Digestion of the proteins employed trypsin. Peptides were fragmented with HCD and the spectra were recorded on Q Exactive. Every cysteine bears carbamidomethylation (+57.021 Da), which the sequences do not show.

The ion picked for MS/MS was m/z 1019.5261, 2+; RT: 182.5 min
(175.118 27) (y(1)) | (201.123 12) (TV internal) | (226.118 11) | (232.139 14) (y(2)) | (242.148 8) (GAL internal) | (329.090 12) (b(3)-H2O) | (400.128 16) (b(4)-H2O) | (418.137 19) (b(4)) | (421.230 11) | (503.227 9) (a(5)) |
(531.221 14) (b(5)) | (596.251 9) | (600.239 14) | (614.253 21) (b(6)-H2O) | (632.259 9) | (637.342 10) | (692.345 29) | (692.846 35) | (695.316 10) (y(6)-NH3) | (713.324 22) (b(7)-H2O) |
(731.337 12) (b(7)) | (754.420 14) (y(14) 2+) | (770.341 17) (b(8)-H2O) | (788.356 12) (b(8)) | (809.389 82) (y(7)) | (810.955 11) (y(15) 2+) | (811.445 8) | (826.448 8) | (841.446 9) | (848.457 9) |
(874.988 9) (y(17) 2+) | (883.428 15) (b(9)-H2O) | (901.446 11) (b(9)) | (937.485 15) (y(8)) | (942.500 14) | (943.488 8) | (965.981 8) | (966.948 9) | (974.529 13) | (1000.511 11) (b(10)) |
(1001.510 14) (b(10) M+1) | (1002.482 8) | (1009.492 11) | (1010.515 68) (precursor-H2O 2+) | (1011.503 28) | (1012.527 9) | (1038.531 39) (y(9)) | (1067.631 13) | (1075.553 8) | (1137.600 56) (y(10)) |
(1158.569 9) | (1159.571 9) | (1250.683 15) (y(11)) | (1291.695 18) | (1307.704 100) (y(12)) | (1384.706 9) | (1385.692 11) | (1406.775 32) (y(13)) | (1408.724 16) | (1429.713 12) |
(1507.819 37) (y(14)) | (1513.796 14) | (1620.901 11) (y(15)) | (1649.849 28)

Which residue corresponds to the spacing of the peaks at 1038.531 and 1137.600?
The step is 99.069; valine (V) has residue mass 99.068 and matches it.

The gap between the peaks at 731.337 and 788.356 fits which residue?
A gap of 57.019 fits glycine (G), residue mass 57.021.

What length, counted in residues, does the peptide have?
Residue count: 19.

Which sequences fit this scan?
#1 ECGALTVGIVTKPFGFEGR - 0.99

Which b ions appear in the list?
b4, b5, b7, b8, b9 and b10.

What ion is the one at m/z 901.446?
The peak at m/z 901.446 is assigned to b(9), which represents the first 9 residues (ECGALTVGI), charge 1+.